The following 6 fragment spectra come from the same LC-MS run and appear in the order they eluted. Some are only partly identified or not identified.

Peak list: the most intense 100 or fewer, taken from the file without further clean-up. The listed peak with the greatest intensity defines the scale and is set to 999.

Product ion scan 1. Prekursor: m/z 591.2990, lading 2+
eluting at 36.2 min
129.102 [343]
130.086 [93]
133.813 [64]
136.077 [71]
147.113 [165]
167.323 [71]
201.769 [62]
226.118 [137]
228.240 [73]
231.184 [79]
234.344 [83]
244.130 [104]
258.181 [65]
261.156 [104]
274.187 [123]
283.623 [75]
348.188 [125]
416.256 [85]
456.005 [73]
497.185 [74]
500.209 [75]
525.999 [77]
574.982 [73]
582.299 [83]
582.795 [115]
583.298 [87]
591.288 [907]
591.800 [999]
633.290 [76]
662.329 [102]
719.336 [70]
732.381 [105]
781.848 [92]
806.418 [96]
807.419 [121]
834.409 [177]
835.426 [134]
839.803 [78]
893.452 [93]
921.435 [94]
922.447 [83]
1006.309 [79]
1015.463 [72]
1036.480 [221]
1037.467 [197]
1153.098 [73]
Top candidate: [Formyl]-RLSYNTASNK 0.25; or RLS[Formyl]YNTASNK 0.05
The peaks do not settle the modification site.
Neutral mass: 1180.583 Da
Matched peaks for the leading candidate:
129.102 → y1-H2O
834.409 → b7
147.113 → y1
348.188 → y3
261.156 → y2
244.130 → y2-NH3
662.329 → b5
806.418 → a7
921.435 → b8
130.086 → y1-NH3
893.452 → a8
922.447 → b8 isotope
582.299 → prec-H2O++
136.077 → imm Y

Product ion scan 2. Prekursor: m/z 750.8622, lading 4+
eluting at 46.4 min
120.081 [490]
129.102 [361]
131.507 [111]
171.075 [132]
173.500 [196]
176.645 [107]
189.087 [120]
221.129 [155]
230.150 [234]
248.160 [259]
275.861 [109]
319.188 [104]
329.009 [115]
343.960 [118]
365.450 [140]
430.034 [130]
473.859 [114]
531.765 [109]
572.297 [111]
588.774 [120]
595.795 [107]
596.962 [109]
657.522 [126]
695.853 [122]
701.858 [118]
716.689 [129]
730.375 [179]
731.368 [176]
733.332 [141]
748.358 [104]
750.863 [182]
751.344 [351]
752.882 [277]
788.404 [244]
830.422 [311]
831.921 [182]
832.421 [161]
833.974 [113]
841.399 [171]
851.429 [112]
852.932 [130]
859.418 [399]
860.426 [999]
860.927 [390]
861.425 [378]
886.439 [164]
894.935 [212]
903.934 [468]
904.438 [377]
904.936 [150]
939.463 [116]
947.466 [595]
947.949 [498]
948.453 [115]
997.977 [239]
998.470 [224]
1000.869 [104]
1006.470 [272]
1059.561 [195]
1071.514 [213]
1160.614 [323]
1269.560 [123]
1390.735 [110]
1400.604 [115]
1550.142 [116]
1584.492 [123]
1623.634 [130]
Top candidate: TKSENGLEFTSSGSANTETTKVN[Ammonia-loss]GSLETK 0.70
Neutral mass: 2999.420 Da
Matched peaks:
860.426 → y17++
947.466 → y19++
120.081 → imm F
903.934 → y18++
859.418 → b8
860.927 → y17++ isotope
861.425 → y17++ 2nd isotope
904.438 → y18++ isotope
129.102 → y1-H2O
1160.614 → y11
830.422 → y8
752.882 → y14++
1006.470 → b9
248.160 → y2
788.404 → y15++
997.977 → y20++
230.150 → b2
1071.514 → y21++
894.935 → y18-H2O++
1059.561 → y10
831.921 → y16++
750.863 → prec++++
730.375 → b7
731.368 → y7
841.399 → b8-H2O
832.421 → y16++ isotope
904.936 → y18++ 2nd isotope
171.075 → TS-H2O internal
695.853 → y13++
189.087 → TS internal
588.774 → b11-H2O++
851.429 → y17-H2O++
572.297 → y11-NH3++

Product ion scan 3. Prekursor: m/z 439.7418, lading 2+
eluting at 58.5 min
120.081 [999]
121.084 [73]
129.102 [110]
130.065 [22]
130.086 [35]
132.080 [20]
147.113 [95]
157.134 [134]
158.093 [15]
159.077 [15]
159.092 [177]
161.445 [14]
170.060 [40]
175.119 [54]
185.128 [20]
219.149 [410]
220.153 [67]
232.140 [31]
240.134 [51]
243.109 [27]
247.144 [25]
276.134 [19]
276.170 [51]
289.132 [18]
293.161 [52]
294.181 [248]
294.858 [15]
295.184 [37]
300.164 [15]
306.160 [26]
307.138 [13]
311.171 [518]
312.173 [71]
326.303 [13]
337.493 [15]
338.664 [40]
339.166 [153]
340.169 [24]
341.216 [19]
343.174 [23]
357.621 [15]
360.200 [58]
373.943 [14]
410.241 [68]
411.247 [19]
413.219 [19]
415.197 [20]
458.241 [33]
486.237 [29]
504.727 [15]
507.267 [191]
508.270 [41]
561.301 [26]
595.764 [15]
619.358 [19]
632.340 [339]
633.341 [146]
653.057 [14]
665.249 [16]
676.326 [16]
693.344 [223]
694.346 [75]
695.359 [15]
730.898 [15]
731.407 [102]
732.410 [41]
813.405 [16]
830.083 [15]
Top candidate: FVAD[Dehydrated]GIFK 0.85
Mass error: -0.8 ppm
Source protein: Small ribosomal subunit protein uS3 (Rps3, P62908)
Position in protein: 11-18
Neutral mass: 877.469 Da
Matched peaks:
120.081 → imm F
219.149 → a2
632.340 → y6
294.181 → y2
339.166 → AD[Dehydrated]GI internal
633.341 → y6 isotope
129.102 → y1-H2O
731.407 → y7
147.113 → y1
121.084 → imm F isotope
220.153 → a2 isotope
276.170 → y2-H2O
732.410 → y7 isotope
295.184 → y2 isotope
130.086 → y1-NH3
561.301 → y5
247.144 → b2
340.169 → AD[Dehydrated]GI internal isotope
415.197 → b4

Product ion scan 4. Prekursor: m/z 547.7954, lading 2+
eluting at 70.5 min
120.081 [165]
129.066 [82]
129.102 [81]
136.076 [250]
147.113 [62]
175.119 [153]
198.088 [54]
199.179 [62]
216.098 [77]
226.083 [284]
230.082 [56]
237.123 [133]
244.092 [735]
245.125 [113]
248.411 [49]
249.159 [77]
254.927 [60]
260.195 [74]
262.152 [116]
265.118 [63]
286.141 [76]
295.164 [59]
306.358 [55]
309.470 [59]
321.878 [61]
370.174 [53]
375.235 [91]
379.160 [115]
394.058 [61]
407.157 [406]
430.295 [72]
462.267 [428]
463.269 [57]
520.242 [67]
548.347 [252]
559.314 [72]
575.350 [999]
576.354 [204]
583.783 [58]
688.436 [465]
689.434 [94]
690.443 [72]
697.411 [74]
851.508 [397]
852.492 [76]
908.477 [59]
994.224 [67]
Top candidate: [Formyl]-SQYILSISR 0.90
Mass error: -0.5 ppm
Source protein: Kynurenine 3-monooxygenase (Kmo, Q91WN4)
Position in protein: 103-111
Neutral mass: 1093.576 Da
Matched peaks:
575.350 → y5
244.092 → b2
688.436 → y6
462.267 → y4
407.157 → b3
851.508 → y7
226.083 → b2-H2O
136.076 → imm Y
576.354 → y5 isotope
175.119 → y1
262.152 → y2
379.160 → a3
245.125 → y2-NH3
689.434 → y6 isotope
375.235 → y3
216.098 → a2
690.443 → y6 2nd isotope
520.242 → b4
463.269 → y4 isotope

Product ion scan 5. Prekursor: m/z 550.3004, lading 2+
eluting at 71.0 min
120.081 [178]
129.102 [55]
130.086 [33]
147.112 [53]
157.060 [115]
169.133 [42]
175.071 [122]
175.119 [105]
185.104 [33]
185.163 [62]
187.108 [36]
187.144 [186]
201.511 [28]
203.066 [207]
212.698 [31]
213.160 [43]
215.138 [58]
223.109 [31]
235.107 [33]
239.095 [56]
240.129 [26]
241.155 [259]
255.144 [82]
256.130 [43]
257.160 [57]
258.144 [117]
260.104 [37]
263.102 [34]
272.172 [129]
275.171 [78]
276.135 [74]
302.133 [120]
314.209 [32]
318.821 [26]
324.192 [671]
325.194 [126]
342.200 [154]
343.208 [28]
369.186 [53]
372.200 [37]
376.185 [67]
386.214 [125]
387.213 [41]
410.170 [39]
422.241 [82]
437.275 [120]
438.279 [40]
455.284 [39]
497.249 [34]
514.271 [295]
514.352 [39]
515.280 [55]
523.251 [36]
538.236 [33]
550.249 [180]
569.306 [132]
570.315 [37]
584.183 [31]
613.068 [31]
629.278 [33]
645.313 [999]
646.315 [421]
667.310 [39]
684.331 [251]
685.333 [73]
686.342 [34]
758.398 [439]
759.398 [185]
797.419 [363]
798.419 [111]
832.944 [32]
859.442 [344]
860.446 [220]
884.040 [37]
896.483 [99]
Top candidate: [Formyl]-VITIMQNPR 0.90
Mass error: +0.6 ppm
Neutral mass: 1098.586 Da
Matched peaks:
645.313 → y5
324.192 → b3-H2O
758.398 → y6
646.315 → y5 isotope
859.442 → y7
514.271 → y4
241.155 → b2
860.446 → y7 isotope
187.144 → IT-CO internal
759.398 → y6 isotope
342.200 → b3
272.172 → y2
325.194 → b3-H2O isotope
386.214 → y3
437.275 → b4-H2O
175.119 → y1
255.144 → y2-NH3
215.138 → IT internal
515.280 → y4 isotope
369.186 → y3-NH3
213.160 → a2
438.279 → b4-H2O isotope
455.284 → b4
260.104 → MQ internal
497.249 → y4-NH3
314.209 → a3

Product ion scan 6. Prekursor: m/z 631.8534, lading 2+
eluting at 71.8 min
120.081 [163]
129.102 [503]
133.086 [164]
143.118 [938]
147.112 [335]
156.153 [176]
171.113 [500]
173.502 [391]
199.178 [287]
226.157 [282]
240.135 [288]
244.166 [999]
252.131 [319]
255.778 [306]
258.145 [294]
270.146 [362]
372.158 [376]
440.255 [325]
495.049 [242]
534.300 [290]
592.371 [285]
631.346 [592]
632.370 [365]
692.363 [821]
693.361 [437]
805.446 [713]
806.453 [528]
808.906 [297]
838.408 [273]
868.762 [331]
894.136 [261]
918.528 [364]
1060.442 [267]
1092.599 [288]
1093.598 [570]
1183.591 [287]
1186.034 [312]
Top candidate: GLSSLLYGS[Formyl]IPK 0.85
Mass error: +0.4 ppm
Source protein: Tricarboxylate transport protein, mitochondrial (Slc25a1, Q8JZU2)
Position in protein: 86-97
Neutral mass: 1261.692 Da
Matched peaks:
244.166 → y2
143.118 → a2
692.363 → y6
805.446 → y7
806.453 → y7 isotope
129.102 → y1-H2O
171.113 → b2
693.361 → y6 isotope
918.528 → y8
147.112 → y1
440.255 → b5-H2O
258.145 → b3
240.135 → b3-H2O
1092.599 → y10
226.157 → y2-H2O

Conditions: The sample was obtained from Mus musculus. Sample conditions: strain: CD-1 IGS. The enzyme used for digestion was trypsin. The experiment used Orbitrap Fusion as its mass spectrometer.